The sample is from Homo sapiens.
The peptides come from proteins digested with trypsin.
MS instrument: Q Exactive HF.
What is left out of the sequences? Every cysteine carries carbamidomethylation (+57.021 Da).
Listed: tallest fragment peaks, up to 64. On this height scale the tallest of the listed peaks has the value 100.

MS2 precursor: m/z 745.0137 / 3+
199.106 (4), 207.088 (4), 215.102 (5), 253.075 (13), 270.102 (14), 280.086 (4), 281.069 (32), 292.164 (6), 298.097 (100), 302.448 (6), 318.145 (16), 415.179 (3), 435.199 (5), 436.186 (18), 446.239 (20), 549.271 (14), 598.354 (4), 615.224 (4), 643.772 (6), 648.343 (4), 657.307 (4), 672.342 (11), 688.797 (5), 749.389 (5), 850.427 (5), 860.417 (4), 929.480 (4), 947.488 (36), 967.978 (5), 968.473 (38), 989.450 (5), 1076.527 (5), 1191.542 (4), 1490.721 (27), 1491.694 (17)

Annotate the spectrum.
ion	m/z
y3	436.19
y4	549.27
y5	648.34
y6	749.39
y7	850.43
y8	947.49
y9	1076.53
y10	1191.54
y13	1490.72
y17^2+	968.47
b2	298.10
b5	615.22
b11^2+	643.77
y8-18	929.48
b2-18	280.09
a2	270.10
int(PT)	199.11
int(YK)	292.16
int(PGY)	318.15
int(PTTD)	415.18
int(PGYK)	446.24
int(PTTVIC)	672.34

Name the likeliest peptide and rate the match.
* CHPGYKPTTDEPTTVICQ[+0.9840]K (prob. 98%)

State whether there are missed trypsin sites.
None.

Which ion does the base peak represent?
m/z 298.097 corresponds to b2, i.e. the first 2 residues (CH), charge 1+.